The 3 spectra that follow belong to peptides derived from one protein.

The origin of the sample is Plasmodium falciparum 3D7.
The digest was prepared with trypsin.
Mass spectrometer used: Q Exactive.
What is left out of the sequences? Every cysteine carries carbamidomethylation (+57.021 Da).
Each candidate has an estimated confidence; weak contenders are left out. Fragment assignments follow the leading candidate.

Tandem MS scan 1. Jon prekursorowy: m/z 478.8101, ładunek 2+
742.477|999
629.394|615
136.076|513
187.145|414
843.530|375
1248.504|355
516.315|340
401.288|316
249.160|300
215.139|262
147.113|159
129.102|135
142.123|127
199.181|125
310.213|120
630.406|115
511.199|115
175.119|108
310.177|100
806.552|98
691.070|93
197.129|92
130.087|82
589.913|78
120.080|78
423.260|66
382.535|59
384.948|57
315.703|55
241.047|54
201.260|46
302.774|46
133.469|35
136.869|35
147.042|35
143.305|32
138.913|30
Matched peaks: y1 = 175.119 | a2 = 187.145 | b2-H2O = 197.129 | b2 = 215.139 | b3-H2O = 310.213 | y3 = 401.288 | y4 = 516.315 | y5 = 629.394 | y6 = 742.477 | y7 = 843.530
Sequences that fit:
#1 ITILDLLR 0.99

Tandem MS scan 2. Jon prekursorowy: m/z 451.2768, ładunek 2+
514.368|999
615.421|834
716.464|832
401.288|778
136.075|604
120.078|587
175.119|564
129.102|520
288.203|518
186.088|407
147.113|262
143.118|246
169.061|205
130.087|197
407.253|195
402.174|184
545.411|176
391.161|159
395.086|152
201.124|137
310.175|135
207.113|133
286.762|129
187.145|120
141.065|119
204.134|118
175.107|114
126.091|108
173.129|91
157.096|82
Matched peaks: b2-NH3 = 169.061 | y1 = 175.119 | b2 = 186.088 | y2 = 288.203 | y3 = 401.288 | y4 = 514.368 | y5 = 615.421 | y6 = 716.464
Sequences that fit:
#1 ANTTLLLR 0.99

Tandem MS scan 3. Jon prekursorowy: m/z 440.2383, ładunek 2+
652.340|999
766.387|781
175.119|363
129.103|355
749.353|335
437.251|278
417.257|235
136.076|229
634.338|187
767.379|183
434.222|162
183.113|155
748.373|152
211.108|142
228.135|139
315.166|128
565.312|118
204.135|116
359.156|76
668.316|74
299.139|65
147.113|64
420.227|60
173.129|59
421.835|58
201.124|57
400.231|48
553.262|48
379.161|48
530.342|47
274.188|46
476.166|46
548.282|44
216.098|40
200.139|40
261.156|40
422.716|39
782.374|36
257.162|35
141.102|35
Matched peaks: Imm-Y = 136.076 | y1 = 175.119 | a2 = 200.139 | b2-NH3 = 211.108 | SQ internal = 216.098 | b2 = 228.135 | y2-NH3 = 257.162 | y2 = 274.188 | b3 = 315.166 | SQY internal = 379.161 | y3-NH3 = 420.227 | y3 = 437.251 | y4-NH3 = 548.282 | y4 = 565.312 | y5 = 652.340 | y6-H2O = 748.373 | y6-NH3 = 749.353 | y6 = 766.387
Sequences that fit:
#1 INSQYVR 0.99

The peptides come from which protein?
Patatin-like phospholipase, putative (PF3D7_1358000, A0A5K1K9G0).